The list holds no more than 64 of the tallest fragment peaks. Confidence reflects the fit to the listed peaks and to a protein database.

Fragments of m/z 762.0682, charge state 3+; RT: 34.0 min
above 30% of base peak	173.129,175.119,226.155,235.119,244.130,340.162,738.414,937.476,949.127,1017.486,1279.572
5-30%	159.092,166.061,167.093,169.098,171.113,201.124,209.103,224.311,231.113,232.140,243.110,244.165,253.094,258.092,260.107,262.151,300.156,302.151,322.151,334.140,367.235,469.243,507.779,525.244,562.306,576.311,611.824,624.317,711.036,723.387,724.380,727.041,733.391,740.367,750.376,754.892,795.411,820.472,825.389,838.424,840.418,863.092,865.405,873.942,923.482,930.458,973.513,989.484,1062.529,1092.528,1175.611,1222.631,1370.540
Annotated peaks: 171.11 (b2) | 243.11 (y2) | 244.13 (int(GSV)) | 322.15 (y3-H2O) | 340.16 (y3) | 367.24 (int(PVAV)) | 507.78 (b10^2) | 576.31 (b11^2) | 611.82 (b12^2) | 624.32 (int(PC[Carbamidomethyl]PVAV)) | 740.37 (b14^2) | 820.47 (b9) | 838.42 (b16^2) | 873.94 (b17^2) | 923.48 (b18^2) | 1062.53 (y10) | 1222.63 (b12)
Sequence: IGSVAHAALH[Carbamidomethyl]HAPC[Carbamidomethyl]PVAVVPHS (prob. 70%) or IGSVAHAALHH[Carbamidomethyl]APC[Carbamidomethyl]PVAVVPHS (prob. 10%) or IGSVAH[Carbamidomethyl]AALHHAPC[Carbamidomethyl]PVAVVPHS (prob. 10%)
Precursor neutral mass: 2283.183 Da

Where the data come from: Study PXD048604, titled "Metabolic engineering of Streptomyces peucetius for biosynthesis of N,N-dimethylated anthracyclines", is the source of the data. The sample derives from Streptomyces peucetius subsp. caesius. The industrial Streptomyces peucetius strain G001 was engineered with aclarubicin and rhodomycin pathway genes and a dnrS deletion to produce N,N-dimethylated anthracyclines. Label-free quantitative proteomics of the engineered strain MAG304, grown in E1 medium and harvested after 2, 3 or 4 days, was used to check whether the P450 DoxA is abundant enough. Peptides were produced with trypsin as the protease. The measurements used Q Exactive HF as the mass spectrometer and HCD for fragmentation.